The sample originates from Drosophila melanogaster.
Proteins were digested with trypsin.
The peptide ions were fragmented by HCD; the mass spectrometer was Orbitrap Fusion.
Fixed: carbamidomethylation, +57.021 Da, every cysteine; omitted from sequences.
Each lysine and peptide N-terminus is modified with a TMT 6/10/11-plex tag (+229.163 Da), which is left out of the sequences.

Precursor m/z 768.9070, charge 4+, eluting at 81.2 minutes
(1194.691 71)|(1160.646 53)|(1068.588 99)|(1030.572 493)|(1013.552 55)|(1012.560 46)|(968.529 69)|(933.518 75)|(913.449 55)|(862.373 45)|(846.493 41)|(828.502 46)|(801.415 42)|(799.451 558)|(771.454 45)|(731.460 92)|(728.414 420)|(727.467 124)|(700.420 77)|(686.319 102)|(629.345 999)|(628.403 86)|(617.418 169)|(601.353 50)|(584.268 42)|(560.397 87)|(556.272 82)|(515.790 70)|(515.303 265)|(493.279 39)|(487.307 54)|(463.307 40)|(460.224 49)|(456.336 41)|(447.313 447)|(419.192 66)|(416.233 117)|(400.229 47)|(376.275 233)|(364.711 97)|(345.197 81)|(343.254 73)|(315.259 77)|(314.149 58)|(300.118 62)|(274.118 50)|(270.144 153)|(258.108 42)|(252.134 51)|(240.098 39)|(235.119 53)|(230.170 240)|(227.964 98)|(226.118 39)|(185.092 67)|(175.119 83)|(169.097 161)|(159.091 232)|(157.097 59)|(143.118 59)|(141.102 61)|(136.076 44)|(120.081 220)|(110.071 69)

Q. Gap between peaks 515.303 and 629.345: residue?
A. The difference is 114.042, which corresponds to asparagine (N), residue mass 114.043.

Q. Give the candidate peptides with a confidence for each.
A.
  DAVNVAPATPSFSWEQLPSDNGLAK, high, 99%

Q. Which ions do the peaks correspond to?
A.
  376.275 y1
  447.313 y2
  560.397 y3
  617.418 y4
  731.460 y5
  846.493 y6
  933.518 y7
  1030.572 y8
  515.790 y8^2+
  345.197 b1
  416.233 b2
  515.303 b3
  629.345 b4
  728.414 b5
  799.451 b6
  1068.588 b9
  1012.560 y8-H2O
  1013.552 y8-NH3
  487.307 a3
  601.353 a4
  700.420 a5
  771.454 a6
  141.102 int(AP-CO)
  157.097 int(PS-CO)
  169.097 int(AP)
  185.092 int(PS)
  240.098 int(EQ-H2O)
  252.134 int(PAT-H2O)
  258.108 int(EQ)
  270.144 int(PAT)
  274.118 int(SW)
  300.118 int(PSD)
  419.192 int(PSFS)
  584.268 int(PSDNGL)
  120.081 imm F
  159.091 imm W
  230.170 tag ion

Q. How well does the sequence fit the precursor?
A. That is an error of +0.6 ppm, since the calculated m/z is 768.9065.

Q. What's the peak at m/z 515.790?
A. Identity of m/z 515.790: y8^2+ - the last 8 residues (PSDNGLAK), charge 2+.